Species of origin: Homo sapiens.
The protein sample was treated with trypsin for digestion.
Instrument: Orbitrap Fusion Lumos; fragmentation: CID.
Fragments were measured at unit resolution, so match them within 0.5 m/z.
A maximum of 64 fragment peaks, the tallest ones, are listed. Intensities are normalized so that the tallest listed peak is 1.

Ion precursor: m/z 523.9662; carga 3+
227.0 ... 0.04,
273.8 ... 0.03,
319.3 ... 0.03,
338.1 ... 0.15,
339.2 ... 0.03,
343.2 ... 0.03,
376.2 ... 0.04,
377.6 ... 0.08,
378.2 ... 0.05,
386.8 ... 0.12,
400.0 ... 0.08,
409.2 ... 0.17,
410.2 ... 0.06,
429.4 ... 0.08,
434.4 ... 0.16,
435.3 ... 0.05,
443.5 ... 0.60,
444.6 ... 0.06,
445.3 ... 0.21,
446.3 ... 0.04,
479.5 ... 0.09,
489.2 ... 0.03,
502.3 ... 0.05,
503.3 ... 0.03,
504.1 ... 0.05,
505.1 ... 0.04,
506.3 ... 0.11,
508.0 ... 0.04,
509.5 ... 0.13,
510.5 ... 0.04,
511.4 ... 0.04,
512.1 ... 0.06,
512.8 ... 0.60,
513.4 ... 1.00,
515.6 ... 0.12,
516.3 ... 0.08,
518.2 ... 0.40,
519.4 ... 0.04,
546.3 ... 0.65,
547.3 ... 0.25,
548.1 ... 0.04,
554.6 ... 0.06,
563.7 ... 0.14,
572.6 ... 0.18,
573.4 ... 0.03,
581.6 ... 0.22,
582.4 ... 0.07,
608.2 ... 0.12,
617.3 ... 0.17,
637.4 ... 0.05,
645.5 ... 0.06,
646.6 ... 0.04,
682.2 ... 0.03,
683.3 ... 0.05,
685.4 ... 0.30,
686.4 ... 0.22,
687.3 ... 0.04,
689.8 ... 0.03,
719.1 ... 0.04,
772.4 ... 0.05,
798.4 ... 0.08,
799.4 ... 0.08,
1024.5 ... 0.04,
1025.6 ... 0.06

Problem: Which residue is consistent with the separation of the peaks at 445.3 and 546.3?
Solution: Spacing 101.0 -> threonine (T), residue mass 101.0.

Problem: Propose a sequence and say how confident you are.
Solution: SK(tmt)TPEIYLAYR
Est. probability: 0.98
Not ruled out: none

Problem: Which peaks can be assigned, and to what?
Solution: y(2) at 338.1, y(3) at 409.2, y(5) at 685.4, y(5)²⁺ at 343.2, y(6) at 798.4, y(8) at 1024.5, y(8)²⁺ at 512.8, y(9)²⁺ at 563.7, b(2) at 445.3, b(3) at 546.3, b(5) at 772.4, b(5)²⁺ at 386.8, b(6)²⁺ at 443.5, b(8)²⁺ at 581.6, b(9)²⁺ at 617.3, b(6)-H2O²⁺ at 434.4, b(8)-H2O²⁺ at 572.6, p-H2O³⁺ at 518.2, y(3) isotope at 410.2, b(2) isotope at 446.3, b(3) isotope at 547.3

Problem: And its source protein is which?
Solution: SWI/SNF complex subunit SMARCC1 (SMARCC1, Q92922), residues 481 to 491 (shared; other genes: 1).

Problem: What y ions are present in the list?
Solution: y2, y3, y5, y6, y8 and y9.

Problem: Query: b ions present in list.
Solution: b2, b3, b5, b6, b8 and b9.

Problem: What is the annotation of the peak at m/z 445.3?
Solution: The peak at m/z 445.3 is b(2): the first 2 residues (SK), charge 1+.